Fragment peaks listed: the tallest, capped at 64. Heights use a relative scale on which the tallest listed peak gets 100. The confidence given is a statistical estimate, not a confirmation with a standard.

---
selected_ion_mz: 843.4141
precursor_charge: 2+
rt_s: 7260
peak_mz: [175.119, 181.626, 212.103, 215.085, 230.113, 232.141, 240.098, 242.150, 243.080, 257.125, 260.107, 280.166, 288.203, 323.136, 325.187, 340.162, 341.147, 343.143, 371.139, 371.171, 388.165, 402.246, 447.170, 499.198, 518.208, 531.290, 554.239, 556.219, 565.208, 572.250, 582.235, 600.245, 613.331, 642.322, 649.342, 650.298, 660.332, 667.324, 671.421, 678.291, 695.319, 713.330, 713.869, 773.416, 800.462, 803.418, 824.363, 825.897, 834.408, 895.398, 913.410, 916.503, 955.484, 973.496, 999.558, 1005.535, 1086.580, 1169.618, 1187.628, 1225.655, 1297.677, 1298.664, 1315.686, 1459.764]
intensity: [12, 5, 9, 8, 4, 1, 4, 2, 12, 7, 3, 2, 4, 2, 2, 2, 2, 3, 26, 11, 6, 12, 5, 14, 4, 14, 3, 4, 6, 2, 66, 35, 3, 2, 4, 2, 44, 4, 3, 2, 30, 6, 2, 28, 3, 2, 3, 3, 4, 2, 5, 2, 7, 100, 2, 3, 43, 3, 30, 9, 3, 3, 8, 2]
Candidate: C[Pyro-carbamidomethyl]VQQTIEAIEENIR
Reliability: more likely than not
What each peak is: 175.119: y1 | 288.203: y2 | 402.246: y3 | 531.290: y4 | 660.332: y5 | 773.416: y6 | 973.496: y8 | 1086.580: y9 | 1187.628: y10 | 1315.686: y11 | 243.080: b2 | 371.139: b3 | 499.198: b4 | 600.245: b5 | 713.330: b6 | 913.410: b8 | 642.322: y5-H2O | 955.484: y8-H2O | 1169.618: y10-H2O | 1297.677: y11-H2O | 1298.664: y11-NH3 | 649.342: y11-H2O 2+ | 713.869: y12-NH3 2+ | 582.235: b5-H2O | 695.319: b6-H2O | 824.363: b7-H2O | 895.398: b8-H2O | 215.085: a2 | 343.143: a3 | 572.250: a5 | 834.408: parent-H2O 2+ | 212.103: int. QT-H2O | 230.113: int. QT | 257.125: int. QQ

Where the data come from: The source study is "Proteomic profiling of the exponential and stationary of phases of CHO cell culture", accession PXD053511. The sample originates from Cricetulus griseus. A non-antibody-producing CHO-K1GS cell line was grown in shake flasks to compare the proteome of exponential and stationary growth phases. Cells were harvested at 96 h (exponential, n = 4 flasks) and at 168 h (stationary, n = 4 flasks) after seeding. Proteins were proteolysed with trypsin. Instrument = Orbitrap Eclipse; fragmentation = HCD.